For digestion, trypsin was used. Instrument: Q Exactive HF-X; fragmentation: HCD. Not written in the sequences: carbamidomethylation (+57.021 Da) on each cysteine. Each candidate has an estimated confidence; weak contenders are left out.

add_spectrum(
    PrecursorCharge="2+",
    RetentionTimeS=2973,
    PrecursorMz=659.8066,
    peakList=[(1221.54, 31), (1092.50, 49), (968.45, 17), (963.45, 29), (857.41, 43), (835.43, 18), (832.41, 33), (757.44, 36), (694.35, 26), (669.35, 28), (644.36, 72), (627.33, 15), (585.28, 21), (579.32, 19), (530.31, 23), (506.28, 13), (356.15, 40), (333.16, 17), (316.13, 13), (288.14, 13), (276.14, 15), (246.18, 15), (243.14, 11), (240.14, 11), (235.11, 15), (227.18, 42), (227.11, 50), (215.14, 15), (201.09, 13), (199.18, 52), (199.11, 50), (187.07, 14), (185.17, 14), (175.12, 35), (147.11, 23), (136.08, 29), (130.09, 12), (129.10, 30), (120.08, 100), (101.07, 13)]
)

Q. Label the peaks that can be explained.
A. Imm-F (120.08) | y7 (857.41) | y1-H2O (129.10) | Imm-Y (136.08) | y6 (694.35) | y1 (147.11) | y5 (579.32) | y8-NH3 (968.45) | GFQ internal (333.16) | y2 (246.18) | b2 (187.07) | Imm-Q (101.07) | b3-H2O (316.13) | y1-NH3 (130.09)

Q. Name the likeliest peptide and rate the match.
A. {"EGFQYDGFEVK": 0.90}

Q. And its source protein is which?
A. Abortive phage infection protein (BN424_mp0014, A0A1Z5AWY3, Carnobacterium maltaromaticum), residues 110 to 120.